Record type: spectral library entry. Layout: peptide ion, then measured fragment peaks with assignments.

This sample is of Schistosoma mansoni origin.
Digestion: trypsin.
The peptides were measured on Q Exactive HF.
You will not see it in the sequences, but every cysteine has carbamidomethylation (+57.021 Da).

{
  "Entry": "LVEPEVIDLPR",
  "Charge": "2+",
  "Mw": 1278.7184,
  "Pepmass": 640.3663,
  "ms2": [[88.974,1],[101.071,2],[102.055,7,"imm. E"],[110.071,1],[112.087,1,"imm. R-17"],[112.605,1],[120.081,6],[129.102,5],[136.075,5],[143.118,1],[147.113,2],[175.119,6,"y1"],[181.097,1],[183.113,3],[185.165,50,"a2"],[199.108,6,"int(EP-28)"],[199.180,8],[201.123,3,"int(VE-28)"],[209.092,2,"int(EP-18)"],[213.159,25,"b2"],[227.102,11,"int(EP)"],[227.175,8],[229.118,4,"int(VE)"],[234.738,1],[255.144,1,"y2-17"],[272.172,8,"y2"],[296.410,1],[304.129,1],[326.171,7,"int(VEP)"],[338.134,8],[342.203,1,"b3"],[385.255,30,"y3"],[392.738,2],[392.784,4],[392.824,6],[392.852,2],[393.818,2],[409.208,3],[437.203,3],[500.280,20,"y4"],[527.160,1],[545.340,2],[550.291,2,"b5-18"],[554.284,4,"int(PEVID)"],[561.677,2],[565.333,2],[613.367,33,"y5"],[633.677,2],[658.426,3],[712.433,30,"y6"],[726.785,2],[828.389,2],[841.478,14,"y7"],[845.492,2],[854.426,2],[938.528,100,"y8"],[941.458,4],[958.562,2],[1049.561,11,"y9-18"],[1054.540,4],[1067.571,22,"y9"],[1140.650,3]]
}
P(correct): 0.99

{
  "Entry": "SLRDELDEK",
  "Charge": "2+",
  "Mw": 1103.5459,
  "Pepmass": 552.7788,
  "ms2": [[84.044,4,"imm. E-18"],[84.081,18,"imm. K-17"],[86.097,24,"imm. L/I"],[88.039,2,"imm. D"],[102.055,5,"imm. E"],[110.071,6],[120.080,1],[129.102,22,"y1-18"],[130.086,11,"y1-17"],[136.075,6],[141.102,1],[147.112,16,"y1"],[159.076,1],[173.128,7,"a2"],[175.118,4],[183.148,2],[199.180,2],[200.138,6],[201.123,2,"b2"],[216.097,6],[232.111,2],[240.134,5],[241.118,1],[246.107,2],[258.144,24,"y2-18"],[262.139,1],[268.165,2],[275.169,1],[276.155,13,"y2"],[391.519,1],[393.155,2],[398.201,2],[398.232,7],[441.219,1],[472.251,3,"b4"],[518.856,1],[573.297,2,"a5"],[578.262,2],[591.308,3],[601.294,16,"b5"],[612.262,2],[624.811,1],[642.355,2],[679.305,6],[706.353,4],[714.378,6,"b6"],[731.405,6],[746.406,2],[755.440,2],[757.419,10],[758.407,2],[791.425,10],[792.388,3],[805.419,3],[829.403,100,"b7"],[844.402,8],[876.411,2],[889.452,2],[921.568,2],[930.447,7,"a8"],[958.444,17,"b8"],[968.478,3],[976.459,6],[1126.968,2]]
}
P(correct): 0.99

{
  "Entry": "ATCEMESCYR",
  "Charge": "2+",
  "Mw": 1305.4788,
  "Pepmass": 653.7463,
  "ms2": [[99.738,4],[100.075,9],[101.599,3],[120.080,19],[129.102,29],[130.086,4],[133.043,34,"imm. C(cam)"],[144.766,3],[145.097,9,"a2"],[147.061,5],[147.113,7],[151.072,3],[173.091,7,"b2"],[175.119,20,"y1"],[181.096,4],[183.299,3],[191.907,3],[200.168,4],[224.102,11],[262.084,19,"int(TC)"],[272.172,4],[281.348,4],[290.080,14,"int(CE)"],[294.181,5],[315.110,9,"b3-18"],[360.874,6],[365.016,4],[402.423,4],[402.556,10],[402.588,12],[402.614,8],[462.863,7],[498.213,8,"y3"],[529.747,7],[551.438,5],[585.244,49,"y4"],[607.925,6],[621.197,7],[627.339,6],[630.284,6],[635.314,19],[714.284,57,"y5"],[762.081,7],[845.327,100,"y6"],[901.859,9],[932.356,8],[956.357,9,"y7-18"],[974.367,65,"y7"],[1082.076,9],[1134.399,54,"y8"],[1183.383,11]]
}
P(correct): 0.99